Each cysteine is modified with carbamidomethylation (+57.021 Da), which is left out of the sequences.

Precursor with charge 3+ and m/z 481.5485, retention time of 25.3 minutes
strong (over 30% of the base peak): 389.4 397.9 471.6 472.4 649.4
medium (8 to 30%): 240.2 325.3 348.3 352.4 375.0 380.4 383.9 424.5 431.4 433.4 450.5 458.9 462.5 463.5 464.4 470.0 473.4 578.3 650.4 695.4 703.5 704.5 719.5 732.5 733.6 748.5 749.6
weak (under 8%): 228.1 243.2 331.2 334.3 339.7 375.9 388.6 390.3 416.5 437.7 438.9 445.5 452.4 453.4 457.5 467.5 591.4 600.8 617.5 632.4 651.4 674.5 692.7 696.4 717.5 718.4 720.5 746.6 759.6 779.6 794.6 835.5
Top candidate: AHDENQVAQMGDK (99%)
Mods: none
Chemical formula: C57H91N19O23S
Cleavages seen: 6 of 12
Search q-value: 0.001
Precursor neutral mass: 1441.624 Da
Peak annotations:
649.4: y6
397.9: b7^2
695.4: b6
650.4: y6 13C
375.0: y7^2
748.5: y7
433.4: b8^2
578.3: y5
348.3: b6^2
450.5: y4
749.6: y7 13C
325.3: y6^2
696.4: b6 13C
591.4: b11^2
438.9: y8^2
794.6: b7

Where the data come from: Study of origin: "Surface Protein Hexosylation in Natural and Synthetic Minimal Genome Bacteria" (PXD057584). The study's record names Mycoplasmoides genitalium G37 and Mycoplasma mycoides subsp. capri str. GM12. Stationary-phase cells grown in SP4 with maltose, PBS-washed, osmotically lysed, membranes pelleted at 36,000 x g; Rapigest, reduction/alkylation, trypsin/Lys-C digest, C18 cleanup; nanoLC C18 on Orbitrap Velos Pro, top-18 CID DDA. Digestion protease: trypsin. Acquired on LTQ Orbitrap Velos Pro. The fragment scans are low resolution (about ±0.5 m/z).